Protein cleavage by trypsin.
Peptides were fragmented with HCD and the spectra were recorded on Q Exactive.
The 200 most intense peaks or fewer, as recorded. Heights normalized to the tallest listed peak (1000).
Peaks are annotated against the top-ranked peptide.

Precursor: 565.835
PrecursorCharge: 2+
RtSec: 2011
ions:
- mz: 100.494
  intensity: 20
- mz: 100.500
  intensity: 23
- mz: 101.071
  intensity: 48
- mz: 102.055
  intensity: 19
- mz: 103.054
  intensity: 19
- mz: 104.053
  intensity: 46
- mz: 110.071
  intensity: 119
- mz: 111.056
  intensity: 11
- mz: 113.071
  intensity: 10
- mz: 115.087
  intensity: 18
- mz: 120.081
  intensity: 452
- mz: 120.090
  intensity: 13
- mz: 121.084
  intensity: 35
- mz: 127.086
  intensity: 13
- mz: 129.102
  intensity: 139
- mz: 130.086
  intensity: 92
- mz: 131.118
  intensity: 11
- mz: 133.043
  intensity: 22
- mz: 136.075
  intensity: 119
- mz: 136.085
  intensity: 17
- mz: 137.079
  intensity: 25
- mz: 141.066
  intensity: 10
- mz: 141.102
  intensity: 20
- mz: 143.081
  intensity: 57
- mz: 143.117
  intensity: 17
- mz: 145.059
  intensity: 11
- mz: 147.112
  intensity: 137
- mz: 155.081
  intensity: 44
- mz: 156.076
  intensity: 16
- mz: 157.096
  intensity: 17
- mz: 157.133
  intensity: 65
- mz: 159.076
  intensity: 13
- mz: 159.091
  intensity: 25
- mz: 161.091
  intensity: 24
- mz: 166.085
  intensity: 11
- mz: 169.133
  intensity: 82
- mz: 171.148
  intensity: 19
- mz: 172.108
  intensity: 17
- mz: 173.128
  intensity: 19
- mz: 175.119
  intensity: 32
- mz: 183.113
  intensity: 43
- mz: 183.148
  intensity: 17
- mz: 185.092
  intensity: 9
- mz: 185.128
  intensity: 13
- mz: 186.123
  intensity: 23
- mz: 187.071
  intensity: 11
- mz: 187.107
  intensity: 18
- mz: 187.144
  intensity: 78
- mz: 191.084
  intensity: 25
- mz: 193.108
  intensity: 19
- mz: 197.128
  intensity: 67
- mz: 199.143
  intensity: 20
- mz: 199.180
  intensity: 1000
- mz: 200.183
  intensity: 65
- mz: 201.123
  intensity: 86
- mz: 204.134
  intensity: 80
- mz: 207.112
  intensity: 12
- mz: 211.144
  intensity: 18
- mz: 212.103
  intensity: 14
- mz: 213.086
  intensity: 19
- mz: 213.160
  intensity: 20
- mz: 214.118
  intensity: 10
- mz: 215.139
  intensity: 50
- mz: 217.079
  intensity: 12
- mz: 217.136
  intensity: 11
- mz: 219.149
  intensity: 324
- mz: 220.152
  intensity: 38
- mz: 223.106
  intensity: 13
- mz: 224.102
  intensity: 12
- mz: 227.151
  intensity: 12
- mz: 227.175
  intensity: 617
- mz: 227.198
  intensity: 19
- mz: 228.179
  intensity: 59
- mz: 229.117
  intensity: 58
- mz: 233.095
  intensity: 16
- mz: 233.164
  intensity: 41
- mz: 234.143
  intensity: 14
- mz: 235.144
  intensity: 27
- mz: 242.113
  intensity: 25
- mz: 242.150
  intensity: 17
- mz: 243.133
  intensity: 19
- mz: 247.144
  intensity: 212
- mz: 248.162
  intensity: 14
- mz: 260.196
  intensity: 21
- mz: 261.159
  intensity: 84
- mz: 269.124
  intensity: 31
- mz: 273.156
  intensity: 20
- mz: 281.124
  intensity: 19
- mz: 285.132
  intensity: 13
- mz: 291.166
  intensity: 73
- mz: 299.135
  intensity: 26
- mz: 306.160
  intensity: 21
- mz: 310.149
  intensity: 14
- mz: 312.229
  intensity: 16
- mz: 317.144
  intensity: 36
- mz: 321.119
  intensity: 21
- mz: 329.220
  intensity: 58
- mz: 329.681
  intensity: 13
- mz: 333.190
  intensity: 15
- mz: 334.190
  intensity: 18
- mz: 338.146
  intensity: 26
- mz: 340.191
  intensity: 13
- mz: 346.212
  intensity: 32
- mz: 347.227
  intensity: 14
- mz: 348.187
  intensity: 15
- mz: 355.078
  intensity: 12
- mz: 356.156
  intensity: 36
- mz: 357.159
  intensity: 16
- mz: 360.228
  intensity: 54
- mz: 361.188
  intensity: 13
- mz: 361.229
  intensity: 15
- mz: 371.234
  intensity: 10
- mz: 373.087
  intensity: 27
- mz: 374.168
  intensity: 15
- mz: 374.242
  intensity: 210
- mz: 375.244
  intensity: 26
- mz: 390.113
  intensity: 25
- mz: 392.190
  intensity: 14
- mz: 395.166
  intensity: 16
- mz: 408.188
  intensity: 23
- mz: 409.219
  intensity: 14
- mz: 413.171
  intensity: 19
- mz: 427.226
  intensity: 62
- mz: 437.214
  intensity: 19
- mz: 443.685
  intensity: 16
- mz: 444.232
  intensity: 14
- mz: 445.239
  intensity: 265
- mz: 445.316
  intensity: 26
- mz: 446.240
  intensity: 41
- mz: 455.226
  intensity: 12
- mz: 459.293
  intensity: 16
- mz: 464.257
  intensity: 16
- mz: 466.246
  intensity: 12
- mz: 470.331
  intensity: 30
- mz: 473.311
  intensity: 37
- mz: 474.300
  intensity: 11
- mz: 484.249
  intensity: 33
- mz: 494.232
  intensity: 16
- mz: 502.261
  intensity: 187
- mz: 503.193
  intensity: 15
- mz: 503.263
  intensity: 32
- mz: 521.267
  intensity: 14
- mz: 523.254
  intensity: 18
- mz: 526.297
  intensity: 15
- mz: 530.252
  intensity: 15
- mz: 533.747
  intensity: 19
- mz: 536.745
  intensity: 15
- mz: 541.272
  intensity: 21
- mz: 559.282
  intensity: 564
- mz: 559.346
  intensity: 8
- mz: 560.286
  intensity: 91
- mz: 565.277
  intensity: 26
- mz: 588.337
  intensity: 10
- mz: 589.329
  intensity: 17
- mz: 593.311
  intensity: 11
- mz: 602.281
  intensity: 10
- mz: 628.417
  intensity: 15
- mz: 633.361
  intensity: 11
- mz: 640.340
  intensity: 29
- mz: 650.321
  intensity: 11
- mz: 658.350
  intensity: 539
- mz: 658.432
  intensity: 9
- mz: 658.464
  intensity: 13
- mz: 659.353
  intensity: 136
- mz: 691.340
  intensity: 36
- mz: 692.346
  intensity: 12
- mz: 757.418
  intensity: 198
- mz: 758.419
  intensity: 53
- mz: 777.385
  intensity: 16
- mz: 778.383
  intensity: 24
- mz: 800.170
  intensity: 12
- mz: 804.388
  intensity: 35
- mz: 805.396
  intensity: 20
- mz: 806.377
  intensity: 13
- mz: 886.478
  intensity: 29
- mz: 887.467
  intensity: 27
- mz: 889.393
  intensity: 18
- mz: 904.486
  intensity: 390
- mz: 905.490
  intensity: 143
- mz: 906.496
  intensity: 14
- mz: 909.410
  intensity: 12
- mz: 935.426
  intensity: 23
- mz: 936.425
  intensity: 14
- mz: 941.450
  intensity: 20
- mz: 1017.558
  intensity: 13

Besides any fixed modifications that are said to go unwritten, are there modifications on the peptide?
None.

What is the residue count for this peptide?
It has 12 residues.

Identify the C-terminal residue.
Lysine (K)

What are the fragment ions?
147.11	y1
204.13	y2
291.17	y3
348.19	y4
445.24	y5
502.26	y6
559.28	y7
658.35	y8
329.68	y8^2+
757.42	y9
904.49	y10
227.18	b2
374.24	b3
473.31	b4
129.10	y1-H2O
130.09	y1-NH3
186.12	y2-H2O
187.11	y2-NH3
273.16	y3-H2O
427.23	y5-H2O
484.25	y6-H2O
541.27	y7-H2O
640.34	y8-H2O
886.48	y10-H2O
887.47	y10-NH3
444.23	y10-NH3^2+
199.18	a2
445.32	a4
127.09	int GP-CO
145.06	int GS
155.08	int GP
157.10	int VG
171.15	int VV-CO
199.14	int VV
212.10	int GGP
214.12	int VGG
219.15	int FV-CO
224.10	int PGS-H2O
233.16	int IF-CO
242.11	int PGS
247.14	int FV
261.16	int IF
269.12	int GGPG
299.14	int GPGS
346.21	int FVV
360.23	int IFV
459.29	int IFVV
120.08	imm. F
121.08	imm. F iso1
200.18	a2 iso1
220.15	int FV-CO iso1
228.18	b2 iso1
361.23	int IFV iso1
375.24	b3 iso1
446.24	y5 iso1
503.26	y6 iso1
560.29	y7 iso1
659.35	y8 iso1
758.42	y9 iso1
905.49	y10 iso1
906.50	y10 iso2

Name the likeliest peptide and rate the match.
  IIFVVGGPGSGK - 90%